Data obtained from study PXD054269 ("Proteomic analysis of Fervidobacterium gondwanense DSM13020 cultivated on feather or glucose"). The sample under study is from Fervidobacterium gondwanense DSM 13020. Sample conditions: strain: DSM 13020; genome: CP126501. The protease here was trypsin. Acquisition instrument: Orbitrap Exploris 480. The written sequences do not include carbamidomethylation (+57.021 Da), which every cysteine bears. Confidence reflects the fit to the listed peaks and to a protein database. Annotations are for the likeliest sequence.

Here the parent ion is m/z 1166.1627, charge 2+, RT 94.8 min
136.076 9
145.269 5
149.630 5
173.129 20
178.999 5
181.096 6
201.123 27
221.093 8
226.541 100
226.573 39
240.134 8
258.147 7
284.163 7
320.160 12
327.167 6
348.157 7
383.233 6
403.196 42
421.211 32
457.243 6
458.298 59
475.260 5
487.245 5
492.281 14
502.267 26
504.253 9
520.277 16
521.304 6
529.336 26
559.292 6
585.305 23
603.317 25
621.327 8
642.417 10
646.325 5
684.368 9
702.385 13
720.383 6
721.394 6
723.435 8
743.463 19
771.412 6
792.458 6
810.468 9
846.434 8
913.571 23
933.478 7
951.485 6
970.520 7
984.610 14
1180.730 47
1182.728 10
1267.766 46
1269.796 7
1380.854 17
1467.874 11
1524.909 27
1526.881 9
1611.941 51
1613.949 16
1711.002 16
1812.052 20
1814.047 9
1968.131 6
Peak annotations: 458.298 -> y4, 529.336 -> y5, 642.417 -> y6, 743.463 -> y7, 913.571 -> y9, 984.610 -> y10, 1180.730 -> y12, 1267.766 -> y13, 1380.854 -> y14, 1467.874 -> y15, 1524.909 -> y16, 1611.941 -> y17, 1711.002 -> y18, 1812.052 -> y19, 1968.131 -> y21, 201.123 -> b2, 421.211 -> b4, 520.277 -> b5, 621.327 -> b6, 720.383 -> b7, 951.485 -> b10, 403.196 -> b4-H2O, 502.267 -> b5-H2O, 603.317 -> b6-H2O, 702.385 -> b7-H2O, 846.434 -> b9-H2O, 933.478 -> b10-H2O, 173.129 -> a2, 492.281 -> a5, 221.093 -> internal YG, 240.134 -> internal GVT-H2O, 258.147 -> internal GVT, 284.163 -> internal SPV, 320.160 -> internal VYG, 136.076 -> imm(Y)
Best match: TVYGVTVSGSLSPVAGLTLAPTLK
Confidence: confident
Mods: none; Monoisotopic mass: 2330.3097 Da; Precursor error: +0.5 ppm; Organism: Fervidobacterium gondwanense; Measured neutral mass: 2330.311 Da; Residues the ladder does not order: T1-V2, P13-V14, G16-L17, P21-K24